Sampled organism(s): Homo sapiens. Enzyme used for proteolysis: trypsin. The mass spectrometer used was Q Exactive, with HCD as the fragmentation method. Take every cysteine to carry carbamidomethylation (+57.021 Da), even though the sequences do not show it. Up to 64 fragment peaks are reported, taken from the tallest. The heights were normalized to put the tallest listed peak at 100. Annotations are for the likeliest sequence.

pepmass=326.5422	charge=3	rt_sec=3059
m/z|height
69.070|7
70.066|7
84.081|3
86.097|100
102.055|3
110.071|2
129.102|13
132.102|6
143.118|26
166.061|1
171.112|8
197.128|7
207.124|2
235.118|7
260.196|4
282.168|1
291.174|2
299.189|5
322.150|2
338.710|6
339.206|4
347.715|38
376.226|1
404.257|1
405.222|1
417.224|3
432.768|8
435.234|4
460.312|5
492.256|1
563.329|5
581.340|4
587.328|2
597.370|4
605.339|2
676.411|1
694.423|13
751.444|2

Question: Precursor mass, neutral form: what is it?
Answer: Mass (neutral) 976.605 Da, computed as (m/z − 1.00728) × 3.

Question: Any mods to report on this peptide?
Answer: No modification to report.

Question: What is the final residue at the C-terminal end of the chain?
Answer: L/I = leucine or isoleucine.

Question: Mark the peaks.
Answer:
- y1 +L, 132.102
- y2 +K, 260.196
- y4 +SI, 460.312
- y5 +H, 597.370
- y5++, 299.189
- y6 +P, 694.423
- y6++, 347.715
- y7++ +L, 404.257
- y8++ +G, 432.768
- b2 +IG, 171.112
- b6, 605.339
- y6-H2O, 676.411
- y6-H2O++, 338.710
- b6-H2O, 587.328
- a2, 143.118
- internal PH-CO, 207.124
- internal PH, 235.118
- internal PHS, 322.150
- internal GLPH, 405.222
- internal LPHS, 435.234
- internal PHSIK, 563.329
- imm. P, 70.066
- imm. K-NH3, 84.081
- imm. L/I, 86.097
- imm. H, 110.071

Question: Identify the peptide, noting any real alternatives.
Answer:
* IGLPHSIKL (very high)

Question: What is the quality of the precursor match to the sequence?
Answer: Calculated m/z 326.5429 implies an error of -2.2 ppm.